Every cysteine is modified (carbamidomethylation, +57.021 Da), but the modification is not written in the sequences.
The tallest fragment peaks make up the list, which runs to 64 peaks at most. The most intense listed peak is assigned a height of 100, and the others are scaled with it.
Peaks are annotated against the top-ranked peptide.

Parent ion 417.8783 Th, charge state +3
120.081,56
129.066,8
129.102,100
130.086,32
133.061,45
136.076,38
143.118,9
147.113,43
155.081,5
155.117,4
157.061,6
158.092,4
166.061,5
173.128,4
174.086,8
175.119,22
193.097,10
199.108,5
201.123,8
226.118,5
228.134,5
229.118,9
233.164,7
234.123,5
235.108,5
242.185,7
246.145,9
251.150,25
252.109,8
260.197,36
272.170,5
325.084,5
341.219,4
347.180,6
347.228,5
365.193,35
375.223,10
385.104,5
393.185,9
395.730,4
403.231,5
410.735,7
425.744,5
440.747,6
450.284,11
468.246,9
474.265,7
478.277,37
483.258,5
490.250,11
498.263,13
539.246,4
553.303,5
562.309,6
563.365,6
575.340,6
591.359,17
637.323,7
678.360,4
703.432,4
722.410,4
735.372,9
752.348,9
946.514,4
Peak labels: 129.102 [y1-H2O], 120.081 [imm. F], 147.113 [y1], 260.197 [y2], 130.086 [y1-NH3], 490.250 [y4], 375.223 [y3], 752.348 [y6], 174.086 [a2], 242.185 [y2-H2O], 637.323 [y5], 483.258 [b5-NH3]
Best match: NSGIKDFDDLK
Chance of being right: 99%
Modified residues: none
Molecular formula: C54H86N14O20
Stretches of unproven order: N1-K5

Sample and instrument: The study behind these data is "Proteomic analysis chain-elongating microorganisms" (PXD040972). Conditions of this sample: organism: Clostridium kluyveri-dominated enrichment culture; material: cell pellet; medium: mineral medium. Digestion was done with trypsin. Instrument and fragmentation method: Q Exactive, HCD.